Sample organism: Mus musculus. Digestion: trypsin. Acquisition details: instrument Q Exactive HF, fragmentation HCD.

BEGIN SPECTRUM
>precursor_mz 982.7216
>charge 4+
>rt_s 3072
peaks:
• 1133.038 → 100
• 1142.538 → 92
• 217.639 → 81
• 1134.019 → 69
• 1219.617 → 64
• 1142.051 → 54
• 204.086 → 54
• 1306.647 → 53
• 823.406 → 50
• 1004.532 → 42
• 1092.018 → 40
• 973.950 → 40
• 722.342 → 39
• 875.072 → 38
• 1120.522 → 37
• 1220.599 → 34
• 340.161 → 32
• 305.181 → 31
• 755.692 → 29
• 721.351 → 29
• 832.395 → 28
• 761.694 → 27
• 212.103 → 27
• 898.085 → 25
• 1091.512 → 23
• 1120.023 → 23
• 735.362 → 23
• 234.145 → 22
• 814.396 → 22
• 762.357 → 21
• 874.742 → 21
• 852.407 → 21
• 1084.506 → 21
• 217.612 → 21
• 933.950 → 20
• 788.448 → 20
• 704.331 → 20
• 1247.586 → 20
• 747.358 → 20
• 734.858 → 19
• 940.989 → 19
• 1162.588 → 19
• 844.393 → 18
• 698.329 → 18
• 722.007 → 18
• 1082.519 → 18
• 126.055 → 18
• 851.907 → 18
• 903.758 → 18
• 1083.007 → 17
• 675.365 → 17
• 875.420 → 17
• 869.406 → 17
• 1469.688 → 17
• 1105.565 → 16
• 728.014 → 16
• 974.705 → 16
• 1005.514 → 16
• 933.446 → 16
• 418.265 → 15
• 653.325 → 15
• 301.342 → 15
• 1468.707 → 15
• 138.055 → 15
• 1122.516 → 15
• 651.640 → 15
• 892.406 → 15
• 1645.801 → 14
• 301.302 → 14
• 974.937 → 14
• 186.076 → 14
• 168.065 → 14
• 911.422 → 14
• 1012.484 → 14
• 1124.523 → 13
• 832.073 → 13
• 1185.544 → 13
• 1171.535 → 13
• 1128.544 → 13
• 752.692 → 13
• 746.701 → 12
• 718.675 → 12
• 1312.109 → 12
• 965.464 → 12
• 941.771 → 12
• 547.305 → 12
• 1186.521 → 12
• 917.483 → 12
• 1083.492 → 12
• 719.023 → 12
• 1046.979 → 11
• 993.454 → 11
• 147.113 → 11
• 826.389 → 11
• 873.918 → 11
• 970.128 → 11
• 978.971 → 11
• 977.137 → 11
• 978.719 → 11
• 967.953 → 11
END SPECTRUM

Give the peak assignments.
147.113	y1 +K
234.145	y2 +S
305.181	y3 +A
418.265	y4 +L
547.305	y5 +E
675.365	y6 +Q
788.448	y7 +I
917.483	y8 +E
1004.532	y9 +S
1105.565	y10 +T
1162.588	y11 +G
1219.617	y12 +G
1306.647	y13 +S
1645.801	y16 +PNQ
823.406	y16++
873.918	y17++ +T
1312.109	y25++
875.072	y25+++
653.325	b11++
1468.707	b12 +Y
734.858	b12++
851.907	b14++ +PH
933.446	b15++ +Y
651.640	b16+++ +S
1012.484	b17++ +A
704.331	b18+++ +S
1091.512	b19++ +A
728.014	b19+++
1142.051	b20++ +T
761.694	b20+++
1247.586	b22++ +PN
832.073	b22+++
874.742	b23+++ +Q
903.758	b24+++ +S
941.771	b26+++ +GG
814.396	y16-H2O++
967.953	b16-H2O++
1046.979	b18-H2O++
1082.519	b19-H2O++
1083.007	b19-NH3++
1133.038	b20-H2O++
212.103	internal-PN
340.161	internal-PNQ
735.362	b12++ isotope
852.407	b14++ isotope
933.950	b15++ isotope
1092.018	b19++ isotope

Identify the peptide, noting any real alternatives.
#1 SRLYPQAQHSHYPHYSASATPNQSGGTSEIQELASK [confident]

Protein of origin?
Purine-rich element-binding protein gamma (Purg, Q8R4E6), residues 31 to 66.

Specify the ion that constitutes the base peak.
Peak at m/z 1133.038, assigned b20-H2O++: the first 20 residues (SRLYPQAQHSHYPHYSASAT), charge 2+ after loss of water.